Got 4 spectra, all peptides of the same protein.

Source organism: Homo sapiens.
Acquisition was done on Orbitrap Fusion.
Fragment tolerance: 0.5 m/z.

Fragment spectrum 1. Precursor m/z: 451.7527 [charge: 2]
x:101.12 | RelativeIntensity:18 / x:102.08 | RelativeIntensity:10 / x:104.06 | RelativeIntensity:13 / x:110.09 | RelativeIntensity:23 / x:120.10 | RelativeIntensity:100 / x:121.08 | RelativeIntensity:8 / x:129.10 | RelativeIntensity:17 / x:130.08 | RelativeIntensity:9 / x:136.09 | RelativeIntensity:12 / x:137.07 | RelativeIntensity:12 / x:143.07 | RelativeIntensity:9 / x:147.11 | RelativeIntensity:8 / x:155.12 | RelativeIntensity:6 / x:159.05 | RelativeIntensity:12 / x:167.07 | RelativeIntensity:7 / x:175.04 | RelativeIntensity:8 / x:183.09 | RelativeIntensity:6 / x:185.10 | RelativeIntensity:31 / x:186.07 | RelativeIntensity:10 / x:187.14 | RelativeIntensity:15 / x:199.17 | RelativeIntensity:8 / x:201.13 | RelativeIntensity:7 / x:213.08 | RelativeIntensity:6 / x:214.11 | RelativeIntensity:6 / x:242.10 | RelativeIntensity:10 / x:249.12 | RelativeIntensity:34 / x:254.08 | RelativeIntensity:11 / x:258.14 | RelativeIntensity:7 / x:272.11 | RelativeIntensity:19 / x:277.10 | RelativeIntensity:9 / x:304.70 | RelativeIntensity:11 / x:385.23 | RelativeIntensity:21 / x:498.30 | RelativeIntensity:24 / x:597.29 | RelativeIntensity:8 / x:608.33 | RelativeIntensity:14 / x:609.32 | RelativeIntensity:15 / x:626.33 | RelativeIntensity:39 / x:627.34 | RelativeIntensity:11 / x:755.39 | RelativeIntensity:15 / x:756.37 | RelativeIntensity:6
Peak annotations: y(1) +R(+10.01) at 185.10, y(2) +S at 272.11, y(3) +I at 385.23, y(4) +L at 498.30, y(5) +Q at 626.33, y(6) +E at 755.39, b(2) +FE at 277.10, y(1)-18 at 167.07, y(2)-18 at 254.08, y(5)-18 at 608.33, y(5)-17 at 609.32, a(2) at 249.12, y(5) M+1 at 627.34, y(6) M+1 at 756.37
Candidate sequences:
1) FEQLISR(+10.01), probability 99%

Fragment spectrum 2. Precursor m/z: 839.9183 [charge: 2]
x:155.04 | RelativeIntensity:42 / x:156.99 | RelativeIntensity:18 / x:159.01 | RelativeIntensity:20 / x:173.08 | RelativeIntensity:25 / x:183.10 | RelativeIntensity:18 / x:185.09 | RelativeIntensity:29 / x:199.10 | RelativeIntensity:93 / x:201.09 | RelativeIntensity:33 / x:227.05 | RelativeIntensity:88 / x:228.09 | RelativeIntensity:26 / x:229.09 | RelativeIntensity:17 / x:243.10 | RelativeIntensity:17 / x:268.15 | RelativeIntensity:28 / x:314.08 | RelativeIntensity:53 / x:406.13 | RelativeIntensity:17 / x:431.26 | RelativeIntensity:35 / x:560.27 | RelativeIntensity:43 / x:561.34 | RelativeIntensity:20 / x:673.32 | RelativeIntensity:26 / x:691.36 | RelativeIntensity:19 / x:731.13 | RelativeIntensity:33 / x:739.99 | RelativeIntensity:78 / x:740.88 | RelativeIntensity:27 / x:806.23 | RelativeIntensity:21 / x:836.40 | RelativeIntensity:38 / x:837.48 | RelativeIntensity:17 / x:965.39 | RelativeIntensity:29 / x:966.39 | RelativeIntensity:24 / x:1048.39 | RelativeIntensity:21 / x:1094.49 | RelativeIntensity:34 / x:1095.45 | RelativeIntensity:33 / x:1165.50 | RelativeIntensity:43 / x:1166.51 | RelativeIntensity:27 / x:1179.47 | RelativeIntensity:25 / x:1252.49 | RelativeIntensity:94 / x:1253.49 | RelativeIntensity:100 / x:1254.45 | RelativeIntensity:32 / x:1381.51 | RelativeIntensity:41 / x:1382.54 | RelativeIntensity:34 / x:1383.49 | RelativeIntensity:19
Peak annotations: y(1) +K(+8.01) at 155.04, y(2) +L at 268.15, y(3) +Y at 431.26, y(4) +E at 560.27, y(5) +I at 673.32, y(6) +Y at 836.40, y(7) +E at 965.39, y(8) +E at 1094.49, y(9) +A at 1165.50, y(10) +S at 1252.49, y(11) +E at 1381.51, y(11)(2+) at 691.36, y(12)(2+) +P at 739.99, b(2) +LS at 201.09, b(2)-18 at 183.10, a(2) at 173.08, y(4) M+1 at 561.34, y(6) M+1 at 837.48, y(9) M+1 at 1166.51, y(11) M+1 at 1382.54
Candidate sequences:
1) LSPESAEEYIEYLK(+8.01), probability 99%

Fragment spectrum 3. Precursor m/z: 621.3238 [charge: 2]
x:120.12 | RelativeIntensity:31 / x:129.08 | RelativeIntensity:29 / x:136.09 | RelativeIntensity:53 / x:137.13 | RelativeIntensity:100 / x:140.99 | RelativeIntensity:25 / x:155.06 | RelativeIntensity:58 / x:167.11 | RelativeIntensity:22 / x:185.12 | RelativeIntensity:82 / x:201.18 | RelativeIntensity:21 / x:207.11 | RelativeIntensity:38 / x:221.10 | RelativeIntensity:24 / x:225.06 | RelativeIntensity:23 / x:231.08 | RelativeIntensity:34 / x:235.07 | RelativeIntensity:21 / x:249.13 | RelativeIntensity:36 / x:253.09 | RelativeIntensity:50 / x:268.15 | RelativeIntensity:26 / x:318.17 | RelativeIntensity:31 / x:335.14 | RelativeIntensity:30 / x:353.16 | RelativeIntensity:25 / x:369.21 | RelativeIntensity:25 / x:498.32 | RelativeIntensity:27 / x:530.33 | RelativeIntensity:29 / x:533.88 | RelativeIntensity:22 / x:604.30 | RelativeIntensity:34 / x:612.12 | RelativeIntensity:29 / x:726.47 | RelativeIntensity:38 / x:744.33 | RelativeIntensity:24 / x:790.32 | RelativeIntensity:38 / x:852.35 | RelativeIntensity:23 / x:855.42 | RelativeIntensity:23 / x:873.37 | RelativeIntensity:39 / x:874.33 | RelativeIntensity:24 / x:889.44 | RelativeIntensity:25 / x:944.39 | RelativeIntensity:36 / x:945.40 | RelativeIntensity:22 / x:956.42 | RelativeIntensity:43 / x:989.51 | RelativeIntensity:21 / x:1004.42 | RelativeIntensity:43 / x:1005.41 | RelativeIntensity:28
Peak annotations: y(1) +R(+10.01) at 185.12, y(3) +AI at 369.21, y(4) +E at 498.32, y(6) +YE at 790.32, y(7) +V at 889.44, y(8) +D at 1004.42, b(3) +AR(+10.01)D at 353.16, b(6) +VYE at 744.33, b(7) +E at 873.37, b(8) +A at 944.39, y(1)-18 at 167.11, b(2)-17 at 221.10, b(3)-18 at 335.14, b(7)-18 at 855.42, precursor-18(2+) at 612.12, imm(Y) at 136.09, b(7) M+1 at 874.33, b(8) M+1 at 945.40, y(8) M+1 at 1005.41
Candidate sequences:
1) AR(+10.01)DVYEEAIR(+10.01), probability 99%

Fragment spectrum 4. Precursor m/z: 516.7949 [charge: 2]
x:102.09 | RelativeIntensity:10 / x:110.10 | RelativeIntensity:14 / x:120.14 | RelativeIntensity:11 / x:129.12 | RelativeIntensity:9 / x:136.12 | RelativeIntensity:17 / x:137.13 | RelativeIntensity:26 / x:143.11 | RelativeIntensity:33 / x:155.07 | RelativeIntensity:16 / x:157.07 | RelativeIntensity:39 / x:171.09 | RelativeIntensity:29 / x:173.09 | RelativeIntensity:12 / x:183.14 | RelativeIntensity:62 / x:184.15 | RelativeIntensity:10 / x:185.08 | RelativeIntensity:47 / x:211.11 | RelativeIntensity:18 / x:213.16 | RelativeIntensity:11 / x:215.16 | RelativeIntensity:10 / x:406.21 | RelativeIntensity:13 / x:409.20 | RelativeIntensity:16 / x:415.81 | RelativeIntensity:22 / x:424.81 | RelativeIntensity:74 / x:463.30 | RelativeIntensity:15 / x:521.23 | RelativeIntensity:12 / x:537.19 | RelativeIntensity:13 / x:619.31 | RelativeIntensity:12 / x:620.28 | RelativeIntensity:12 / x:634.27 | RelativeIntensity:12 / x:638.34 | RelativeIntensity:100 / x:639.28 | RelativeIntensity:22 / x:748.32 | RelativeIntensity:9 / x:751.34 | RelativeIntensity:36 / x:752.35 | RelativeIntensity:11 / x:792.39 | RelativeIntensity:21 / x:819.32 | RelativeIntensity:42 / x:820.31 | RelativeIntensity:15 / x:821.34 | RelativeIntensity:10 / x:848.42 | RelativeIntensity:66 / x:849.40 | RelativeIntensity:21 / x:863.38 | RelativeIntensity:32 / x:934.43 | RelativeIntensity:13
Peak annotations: y(3) +HSR(+10.01) at 409.20, y(4) +Q at 537.19, y(5) +T at 638.34, y(6) +I at 751.34, y(7) +P at 848.42, y(5)-18 at 620.28, a(2) at 157.07, y(1) or b(2) at 185.08, y(7)-18(2+) or b(8)-18(2+) at 415.81, y(7)(2+) or b(8)(2+) at 424.81, imm(H) at 110.10, y(5) M+1 at 639.28, y(6) M+1 at 752.35, y(7) M+1 at 849.40
Candidate sequences:
1) ALPITQHSR(+10.01), probability 99%

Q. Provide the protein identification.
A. Pre-mRNA-splicing factor SYF1 (XAB2, Q9HCS7).

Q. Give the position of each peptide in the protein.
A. ALPITQHSR (139-147), LSPESAEEYIEYLK (175-188), ARDVYEEAIR (275-284), FEQLISR (334-340).

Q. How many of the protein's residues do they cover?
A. Coverage by residue: 40 of 855 (5%).